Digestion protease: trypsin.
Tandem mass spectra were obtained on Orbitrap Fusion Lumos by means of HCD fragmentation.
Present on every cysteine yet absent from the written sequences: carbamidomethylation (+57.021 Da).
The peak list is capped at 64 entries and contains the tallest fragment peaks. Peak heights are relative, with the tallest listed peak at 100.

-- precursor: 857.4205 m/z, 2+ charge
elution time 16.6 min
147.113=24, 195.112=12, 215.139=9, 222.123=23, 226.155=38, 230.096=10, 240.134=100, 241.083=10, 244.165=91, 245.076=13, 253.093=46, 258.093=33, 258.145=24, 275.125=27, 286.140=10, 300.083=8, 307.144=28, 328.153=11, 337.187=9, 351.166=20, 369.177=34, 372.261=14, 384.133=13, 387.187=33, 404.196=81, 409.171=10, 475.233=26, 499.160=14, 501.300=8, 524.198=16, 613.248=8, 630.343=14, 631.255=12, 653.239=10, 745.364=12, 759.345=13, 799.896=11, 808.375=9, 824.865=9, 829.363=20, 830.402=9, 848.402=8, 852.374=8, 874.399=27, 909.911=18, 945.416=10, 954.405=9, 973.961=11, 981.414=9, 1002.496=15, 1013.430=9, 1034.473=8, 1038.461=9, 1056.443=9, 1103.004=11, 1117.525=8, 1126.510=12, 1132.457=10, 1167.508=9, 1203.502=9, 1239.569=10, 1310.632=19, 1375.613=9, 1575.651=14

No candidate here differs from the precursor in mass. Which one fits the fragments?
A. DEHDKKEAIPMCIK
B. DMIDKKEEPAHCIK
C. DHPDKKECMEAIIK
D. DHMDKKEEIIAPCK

It's D: DHMDKKEEIIAPCK. Matched ions (b and y): 3 for A, 2 for B, 3 for C and 11 for D.

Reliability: 99%
Fragment matches:
147.11 y1
253.09 b2
307.14 y2
369.18 int. KEE-H2O
384.13 b3
387.19 int. KEE
404.20 y3
475.23 y4
499.16 b4
799.90 y13^2
1013.43 b8
1126.51 b9
1310.63 b11